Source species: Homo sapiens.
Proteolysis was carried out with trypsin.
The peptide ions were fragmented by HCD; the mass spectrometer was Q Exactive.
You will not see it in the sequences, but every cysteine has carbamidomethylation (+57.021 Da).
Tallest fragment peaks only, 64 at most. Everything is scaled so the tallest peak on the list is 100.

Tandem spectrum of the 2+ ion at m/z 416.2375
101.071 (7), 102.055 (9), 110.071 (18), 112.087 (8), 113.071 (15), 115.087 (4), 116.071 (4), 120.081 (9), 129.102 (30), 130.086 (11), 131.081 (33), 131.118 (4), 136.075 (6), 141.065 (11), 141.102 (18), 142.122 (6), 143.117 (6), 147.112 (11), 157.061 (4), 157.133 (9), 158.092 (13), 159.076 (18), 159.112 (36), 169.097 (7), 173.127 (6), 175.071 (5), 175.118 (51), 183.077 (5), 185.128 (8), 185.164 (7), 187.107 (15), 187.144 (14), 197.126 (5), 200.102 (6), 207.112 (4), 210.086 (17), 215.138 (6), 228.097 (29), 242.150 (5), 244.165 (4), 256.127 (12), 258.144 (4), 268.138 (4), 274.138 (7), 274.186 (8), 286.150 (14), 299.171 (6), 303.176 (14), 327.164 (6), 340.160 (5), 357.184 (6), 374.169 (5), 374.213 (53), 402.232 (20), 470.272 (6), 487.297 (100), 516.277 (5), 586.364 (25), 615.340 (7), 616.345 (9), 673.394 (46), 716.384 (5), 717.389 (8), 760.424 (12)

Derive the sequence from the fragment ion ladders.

For the precursor at m/z 416.2375 in charge state 2+, the neutral mass is 830.460 Da.

In the y series, reading runs from the C-terminus and begins at water plus a proton (19.018):
y1 175.118: +156.100 = R
y2 303.176: +128.058 = Q
y3 374.213: +71.037 = A
y4 487.297: +113.084 = L/I
y5 586.364: +99.067 = V
y6 673.394: +87.030 = S
y7 760.424: +87.030 = S
From: last y ion; to: whole peptide (MH+); difference: 71.04 = A

With a calculated mass of 830.461 Da, ASSVLAQR is the matched peptide. Note that the steps do not separate L from I.

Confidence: 99%
Assigned peaks: 101.071 [Imm-Q]; 112.087 [Imm-R-NH3]; 131.081 [a2]; 141.065 [b2-H2O]; 157.061 [internal SS-H2O]; 157.133 [internal LA-CO]; 158.092 [y1-NH3]; 159.076 [b2]; 159.112 [internal SV-CO]; 169.097 [internal SV-H2O]; 175.071 [internal SS]; 175.118 [y1]; 185.128 [internal LA]; 187.107 [internal SV]; 200.102 [internal AQ]; 228.097 [b3-H2O]; 256.127 [internal SSV-H2O]; 274.138 [internal SSV]; 286.150 [y2-NH3]; 303.176 [y2]; 327.164 [b4-H2O]; 357.184 [y3-NH3]; 374.213 [y3]; 470.272 [y4-NH3]; 487.297 [y4]; 586.364 [y5]; 673.394 [y6]; 760.424 [y7]